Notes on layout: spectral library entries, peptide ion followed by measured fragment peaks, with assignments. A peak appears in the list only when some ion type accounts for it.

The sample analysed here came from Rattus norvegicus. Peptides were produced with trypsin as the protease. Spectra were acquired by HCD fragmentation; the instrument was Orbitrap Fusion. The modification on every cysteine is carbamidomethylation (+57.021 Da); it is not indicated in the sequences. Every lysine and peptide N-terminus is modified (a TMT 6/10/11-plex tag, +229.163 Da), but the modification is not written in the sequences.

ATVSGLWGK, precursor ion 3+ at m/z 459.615
picco 159.092 int. 7754 W immonium
picco 230.170 int. 3269 cleaved tag
picco 273.212 int. 696 a1
picco 301.207 int. 1497 b1
picco 301.679 int. 2233 y3-NH3++
picco 374.261 int. 558 a2
picco 376.276 int. 1975 y1
picco 384.245 int. 373 b2-H2O
picco 402.255 int. 3447 b2
picco 433.297 int. 10000 y2
picco 473.329 int. 875 a3
picco 483.314 int. 276 b3-H2O
picco 501.324 int. 2064 b3
picco 560.361 int. 429 a4
picco 570.345 int. 946 b4-H2O
picco 588.356 int. 3523 b4
picco 602.351 int. 177 y3-NH3
picco 617.382 int. 819 a5
picco 619.377 int. 2881 y3
picco 627.367 int. 1715 b5-H2O
picco 645.377 int. 7285 b5
picco 730.466 int. 1478 a6
picco 758.461 int. 959 b6
Est. probability: 99%